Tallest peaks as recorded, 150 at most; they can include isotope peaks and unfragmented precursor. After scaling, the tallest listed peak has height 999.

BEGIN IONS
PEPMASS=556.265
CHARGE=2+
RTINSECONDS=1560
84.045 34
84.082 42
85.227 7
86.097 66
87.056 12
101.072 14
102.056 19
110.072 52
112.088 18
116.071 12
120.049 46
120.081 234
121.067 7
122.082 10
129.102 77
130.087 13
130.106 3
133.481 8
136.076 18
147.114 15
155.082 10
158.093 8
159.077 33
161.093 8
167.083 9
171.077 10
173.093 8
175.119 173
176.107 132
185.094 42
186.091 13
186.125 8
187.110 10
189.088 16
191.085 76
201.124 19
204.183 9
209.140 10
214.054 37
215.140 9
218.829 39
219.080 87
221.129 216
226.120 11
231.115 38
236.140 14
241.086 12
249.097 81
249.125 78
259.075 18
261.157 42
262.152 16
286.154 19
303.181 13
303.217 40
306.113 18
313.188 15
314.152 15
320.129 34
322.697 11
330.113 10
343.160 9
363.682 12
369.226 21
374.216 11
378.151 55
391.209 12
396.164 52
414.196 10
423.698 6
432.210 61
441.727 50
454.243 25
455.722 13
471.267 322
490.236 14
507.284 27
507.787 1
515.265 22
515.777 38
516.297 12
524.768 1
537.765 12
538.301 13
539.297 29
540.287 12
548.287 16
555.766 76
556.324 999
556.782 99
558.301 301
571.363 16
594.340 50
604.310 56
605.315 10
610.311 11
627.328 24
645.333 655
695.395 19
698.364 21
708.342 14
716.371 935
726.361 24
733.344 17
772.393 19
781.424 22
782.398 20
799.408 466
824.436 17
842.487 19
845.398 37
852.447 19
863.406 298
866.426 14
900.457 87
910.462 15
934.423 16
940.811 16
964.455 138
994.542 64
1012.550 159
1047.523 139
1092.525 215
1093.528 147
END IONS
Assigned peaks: y1+ +R (175.119), y2+ +Q (303.181), y3+ +A (374.216), y4+ +P (471.267), y5+ +S (558.301), y6+ +S (645.333), y7+ +A (716.371), y8+ +M[Oxidation] (863.406), y8++ (432.210), y9+ +T (964.455), b2+ +FT (249.125), b3+ +M[Oxidation] (396.164), y1-NH3+ (158.093), y2-NH3+ (286.154), y4-NH3+ (454.243), y5-H2O+ (540.287), y6-H2O+ (627.328), y7-H2O+ (698.364), y8-CH4SO+ (799.408), y8-H2O+ (845.398), y8-NH3++ (423.698), y9-CH4SO+ (900.457), b2-H2O+ (231.115), b3-H2O+ (378.151), a2+ (221.129), int. AS (159.077), int. SP-H2O (167.083), int. SP (185.094), int. M[Oxidation]A-CO (191.085), int. M[Oxidation]A (219.080), int. M[Oxidation]AS (306.113), int. TM[Oxidation]A (320.129), int. ASSP (343.160), imm(Q-NH3) (84.045), imm(Q) (101.072), imm(R-NH3) (112.088), imm(F) (120.081)
Ranked matches:
1. FTM[Oxidation]ASSPAQR	0.99
PTMs: oxidation on M3
Calculated mass: 1110.5128 Da
Bonds covered: 9 of 9
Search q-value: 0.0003
Organism: Homo sapiens
Observed mass: 1110.515 Da

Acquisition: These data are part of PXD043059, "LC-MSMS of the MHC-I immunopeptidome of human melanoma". The sample was obtained from Homo sapiens. Sample conditions: extract: MHC class I immunoprecipitated peptides. No enzymatic digestion preceded the measurement of these peptides. The instrument in this experiment was orbitrap.